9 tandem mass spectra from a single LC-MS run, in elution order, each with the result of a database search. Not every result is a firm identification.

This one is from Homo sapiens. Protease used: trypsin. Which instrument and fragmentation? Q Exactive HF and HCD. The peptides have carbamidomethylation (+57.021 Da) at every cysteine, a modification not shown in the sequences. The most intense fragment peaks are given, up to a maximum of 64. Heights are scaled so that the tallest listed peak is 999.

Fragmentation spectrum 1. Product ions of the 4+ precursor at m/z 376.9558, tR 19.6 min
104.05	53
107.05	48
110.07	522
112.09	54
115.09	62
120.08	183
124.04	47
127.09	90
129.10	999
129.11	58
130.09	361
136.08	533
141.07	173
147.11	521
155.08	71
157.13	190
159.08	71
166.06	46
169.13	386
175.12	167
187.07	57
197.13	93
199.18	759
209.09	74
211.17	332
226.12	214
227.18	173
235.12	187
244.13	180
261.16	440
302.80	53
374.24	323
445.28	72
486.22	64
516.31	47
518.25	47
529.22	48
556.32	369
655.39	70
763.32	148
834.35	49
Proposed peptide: IIPHHNYNAAINK
ID confidence: 0.99
Matched intensity: 64% | Backbone bonds with an ion: 6 of 12 | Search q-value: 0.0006
Assigned peaks: 110.07 H immonium; 129.10 y1-H2O; 130.09 y1-NH3; 136.08 Y immonium; 147.11 y1; 199.18 a2; 227.18 b2; 235.12 int PH; 244.13 y2-NH3; 261.16 y2; 374.24 y3; 445.28 y4; 486.22 int PHHN; 516.31 y5; 529.22 int HNYN; 763.32 int PHHNYN

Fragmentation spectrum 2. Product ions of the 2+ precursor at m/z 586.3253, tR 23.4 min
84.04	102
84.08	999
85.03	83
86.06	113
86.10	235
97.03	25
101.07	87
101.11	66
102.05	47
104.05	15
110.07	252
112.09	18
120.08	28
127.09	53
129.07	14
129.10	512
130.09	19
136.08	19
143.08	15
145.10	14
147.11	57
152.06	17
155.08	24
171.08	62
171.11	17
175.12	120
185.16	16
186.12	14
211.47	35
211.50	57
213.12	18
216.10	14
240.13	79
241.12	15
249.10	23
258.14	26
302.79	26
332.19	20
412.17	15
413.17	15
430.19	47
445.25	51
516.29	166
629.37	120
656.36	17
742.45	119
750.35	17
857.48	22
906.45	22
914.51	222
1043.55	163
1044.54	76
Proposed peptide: KEGDLIAAQAR
ID confidence: 0.99
Matched intensity: 62% | Backbone bonds with an ion: 8 of 10 | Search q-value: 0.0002
Assigned peaks: 84.04 E-H2O immonium; 84.08 K-NH3 immonium; 86.10 L/I immonium; 101.07 Q immonium; 101.11 a1; 102.05 E immonium; 112.09 R-NH3 immonium; 175.12 y1; 240.13 b2-H2O; 241.12 b2-NH3; 258.14 b2; 413.17 b4-NH3; 430.19 b4; 445.25 y4; 516.29 y5; 629.37 y6; 656.36 b6; 742.45 y7; 857.48 y8; 914.51 y9; 1043.55 y10

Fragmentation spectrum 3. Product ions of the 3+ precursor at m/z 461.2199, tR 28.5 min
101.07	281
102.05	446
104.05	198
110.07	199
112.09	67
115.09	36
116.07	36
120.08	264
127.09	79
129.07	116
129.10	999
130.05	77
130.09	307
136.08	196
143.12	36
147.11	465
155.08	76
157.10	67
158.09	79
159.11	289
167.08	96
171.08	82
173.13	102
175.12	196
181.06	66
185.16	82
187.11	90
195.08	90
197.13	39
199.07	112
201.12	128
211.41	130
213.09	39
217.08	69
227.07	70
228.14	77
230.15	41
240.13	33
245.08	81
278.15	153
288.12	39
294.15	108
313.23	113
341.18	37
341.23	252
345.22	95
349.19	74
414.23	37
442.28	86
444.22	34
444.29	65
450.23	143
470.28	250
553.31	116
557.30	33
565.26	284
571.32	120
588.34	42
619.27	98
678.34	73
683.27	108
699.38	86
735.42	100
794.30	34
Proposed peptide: RALETQM(ox)EEMK
ID confidence: 0.90
Close rivals: RALETQMEEM(ox)K, 0.10
Positional isomers that this scan does not fully resolve.
Matched intensity: 50% | Backbone bonds with an ion: 7 of 10 | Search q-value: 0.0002
Assigned peaks under the best match: 101.07 Q immonium; 102.05 E immonium; 104.05 M immonium; 112.09 R-NH3 immonium; 129.10 y1-H2O; 130.09 y1-NH3; 147.11 y1; 228.14 b2; 278.15 y2; 313.23 a3; 341.18 b6-H2O 2+; 341.23 b3; 442.28 a4; 470.28 b4; 553.31 b5-H2O; 571.32 b5; 619.27 y5-CH4SO; 683.27 y5; 699.38 b6; 794.30 y6-NH3

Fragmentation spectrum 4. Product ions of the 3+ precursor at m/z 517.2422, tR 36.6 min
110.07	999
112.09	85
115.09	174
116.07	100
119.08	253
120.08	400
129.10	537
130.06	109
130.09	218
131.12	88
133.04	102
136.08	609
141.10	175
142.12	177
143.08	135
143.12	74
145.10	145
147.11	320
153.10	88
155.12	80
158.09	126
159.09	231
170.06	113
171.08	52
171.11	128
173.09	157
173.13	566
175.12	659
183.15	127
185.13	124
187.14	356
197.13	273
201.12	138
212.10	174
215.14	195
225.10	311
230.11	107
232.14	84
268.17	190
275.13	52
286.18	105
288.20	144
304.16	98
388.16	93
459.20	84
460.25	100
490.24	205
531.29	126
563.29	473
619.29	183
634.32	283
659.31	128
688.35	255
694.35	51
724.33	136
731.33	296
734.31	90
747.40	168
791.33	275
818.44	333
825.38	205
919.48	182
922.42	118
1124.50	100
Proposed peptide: REGTGTEMPMIGDR
ID confidence: 0.90
Matched intensity: 11% | Backbone bonds with an ion: 4 of 13 | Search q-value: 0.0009
Assigned peaks: 112.09 R-NH3 immonium; 158.09 y1-NH3; 175.12 y1; 460.25 y4; 688.35 y6; 731.33 b7

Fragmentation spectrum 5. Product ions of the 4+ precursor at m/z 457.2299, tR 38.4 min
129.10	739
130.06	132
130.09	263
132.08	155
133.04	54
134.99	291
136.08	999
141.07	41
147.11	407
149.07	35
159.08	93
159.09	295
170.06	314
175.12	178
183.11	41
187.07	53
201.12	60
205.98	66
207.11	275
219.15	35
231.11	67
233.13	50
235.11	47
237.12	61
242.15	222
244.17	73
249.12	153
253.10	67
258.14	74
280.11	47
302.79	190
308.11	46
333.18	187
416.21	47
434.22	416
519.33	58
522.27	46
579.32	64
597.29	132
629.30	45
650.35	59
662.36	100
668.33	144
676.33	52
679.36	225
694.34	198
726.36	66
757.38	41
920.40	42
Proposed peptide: EFKDREDLVPYTGEK
ID confidence: 0.99
Matched intensity: 48% | Backbone bonds with an ion: 6 of 14 | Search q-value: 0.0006
Assigned peaks: 129.10 y1-H2O; 130.09 y1-NH3; 136.08 Y immonium; 147.11 y1; 249.12 a2; 258.14 y2-H2O; 333.18 y3; 416.21 y4-H2O; 434.22 y4; 597.29 y5; 694.34 y6; 920.40 b7

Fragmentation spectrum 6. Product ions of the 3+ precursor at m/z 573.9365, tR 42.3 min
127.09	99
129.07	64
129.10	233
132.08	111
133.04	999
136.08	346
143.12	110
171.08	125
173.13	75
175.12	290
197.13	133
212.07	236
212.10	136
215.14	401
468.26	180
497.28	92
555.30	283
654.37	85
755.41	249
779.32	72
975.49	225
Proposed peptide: EICPGGMGYTVSGVHR
ID confidence: 0.90
Matched intensity: 70% | Backbone bonds with an ion: 6 of 15 | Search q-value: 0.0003
Assigned peaks: 133.04 C(cam) immonium; 136.08 Y immonium; 175.12 y1; 212.10 int PGG; 215.14 a2; 468.26 y4; 555.30 y5; 654.37 y6; 755.41 y7; 975.49 y9

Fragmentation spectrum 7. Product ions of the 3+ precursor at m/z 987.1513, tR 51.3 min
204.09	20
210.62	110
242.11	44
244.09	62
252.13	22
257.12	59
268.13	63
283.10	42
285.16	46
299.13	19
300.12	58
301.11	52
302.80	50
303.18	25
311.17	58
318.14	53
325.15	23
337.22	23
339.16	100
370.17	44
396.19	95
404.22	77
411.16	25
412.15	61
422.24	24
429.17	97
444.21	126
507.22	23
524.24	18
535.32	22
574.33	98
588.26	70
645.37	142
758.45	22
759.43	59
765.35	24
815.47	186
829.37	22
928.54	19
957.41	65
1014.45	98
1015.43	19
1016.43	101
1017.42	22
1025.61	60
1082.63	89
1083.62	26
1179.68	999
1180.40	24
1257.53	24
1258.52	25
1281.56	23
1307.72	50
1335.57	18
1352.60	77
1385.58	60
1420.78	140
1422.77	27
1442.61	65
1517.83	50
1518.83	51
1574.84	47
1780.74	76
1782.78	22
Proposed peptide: QSSSLITHRRIHTGVRPHQCDECGK
ID confidence: 0.60
Assigned peaks: 759.43 b13 2+; 1385.58 y11; 1442.61 y12; 1517.83 b13; 1518.83 b13 M+1; 1574.84 b14

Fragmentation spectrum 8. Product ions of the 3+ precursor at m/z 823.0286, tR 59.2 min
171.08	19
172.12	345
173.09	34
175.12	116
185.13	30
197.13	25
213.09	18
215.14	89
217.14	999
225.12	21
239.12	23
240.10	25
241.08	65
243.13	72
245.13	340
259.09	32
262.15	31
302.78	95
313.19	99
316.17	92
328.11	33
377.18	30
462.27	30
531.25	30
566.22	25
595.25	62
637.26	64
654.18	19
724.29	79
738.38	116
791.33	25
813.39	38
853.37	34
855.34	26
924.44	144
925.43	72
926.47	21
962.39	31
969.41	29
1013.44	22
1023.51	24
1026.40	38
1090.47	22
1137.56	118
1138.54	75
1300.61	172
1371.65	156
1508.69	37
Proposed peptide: IAQLEEELEEEQGNMEAM(ox)SDR
ID confidence: 0.90
Matched intensity: 14% | Backbone bonds with an ion: 10 of 20 | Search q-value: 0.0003
Assigned peaks: 175.12 y1; 185.13 b2; 313.19 b3; 377.18 y3; 531.25 y5-CH4SO; 595.25 y5; 724.29 y6; 813.39 b7; 855.34 y7; 926.47 b8; 1026.40 y9

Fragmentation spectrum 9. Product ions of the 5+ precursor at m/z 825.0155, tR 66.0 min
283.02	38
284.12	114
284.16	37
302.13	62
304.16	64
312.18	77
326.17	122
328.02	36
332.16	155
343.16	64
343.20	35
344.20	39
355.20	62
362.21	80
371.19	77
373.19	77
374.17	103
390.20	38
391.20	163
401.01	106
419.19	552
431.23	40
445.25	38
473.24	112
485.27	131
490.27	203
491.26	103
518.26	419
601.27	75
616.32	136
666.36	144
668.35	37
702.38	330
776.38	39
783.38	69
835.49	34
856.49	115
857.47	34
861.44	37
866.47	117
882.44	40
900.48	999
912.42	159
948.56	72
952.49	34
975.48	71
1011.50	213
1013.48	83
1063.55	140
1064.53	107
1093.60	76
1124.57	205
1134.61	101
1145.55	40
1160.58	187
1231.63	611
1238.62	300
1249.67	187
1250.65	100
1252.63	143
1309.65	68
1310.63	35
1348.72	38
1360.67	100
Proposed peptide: GDVFVPMESRPDVVLQGNQMSITFLEPAYPTPGHVHR
ID confidence: 0.90
Matched intensity: 49% | Backbone bonds with an ion: 9 of 36 | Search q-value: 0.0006
Assigned peaks: 312.18 y2; 332.16 int PAY; 344.20 int FVP; 362.21 int ITF; 390.20 int FLE; 391.20 a4; 419.19 b4; 490.27 a5; 518.26 b5; 616.32 y11 2+; 702.38 y6; 861.44 y15 2+; 900.48 y8; 952.49 y17-H2O 2+; 1063.55 y9; 1231.63 y11; 1360.67 y12